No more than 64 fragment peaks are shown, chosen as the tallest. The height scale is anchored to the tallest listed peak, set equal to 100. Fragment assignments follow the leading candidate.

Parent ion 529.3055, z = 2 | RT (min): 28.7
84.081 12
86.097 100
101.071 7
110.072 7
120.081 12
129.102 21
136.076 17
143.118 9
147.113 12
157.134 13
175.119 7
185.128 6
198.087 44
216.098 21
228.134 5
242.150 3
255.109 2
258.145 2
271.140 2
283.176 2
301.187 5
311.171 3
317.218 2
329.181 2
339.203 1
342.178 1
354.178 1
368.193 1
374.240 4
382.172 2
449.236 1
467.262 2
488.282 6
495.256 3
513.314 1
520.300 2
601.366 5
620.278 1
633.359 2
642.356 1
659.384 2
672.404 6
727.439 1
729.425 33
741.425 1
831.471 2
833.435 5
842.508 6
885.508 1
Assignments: 147.113 y1 +K, 317.218 y3 +VA, 374.240 y4 +G, 488.282 y5 +N, 601.366 y6 +L, 301.187 y6++, 672.404 y7 +A, 729.425 y8 +G, 842.508 y9 +L, 216.098 b3 +GSA, 329.181 b4 +L, 129.102 y1-H2O, 198.087 b3-H2O, 311.171 b4-H2O, 368.193 b5-H2O, 520.300 parent-H2O++, 157.134 int. AL-CO, 185.128 int. AL, 228.134 int. LN, 242.150 int. ALG, 271.140 int. NGV, 342.178 int. NGVA, 84.081 imm. K-NH3, 86.097 imm. L/I
Hits: {"GSALGALNGVAK": 0.99}
Modified residues: none; Molecular formula: C45H80N14O15; Monoisotopic mass: 1056.5928 Da; Matched intensity: 77%; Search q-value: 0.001; Precursor neutral mass: 1056.596 Da; Stretches of unproven order: G1-A3, V10-A11

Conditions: The digest was prepared with trypsin. Instrument = Q Exactive HF.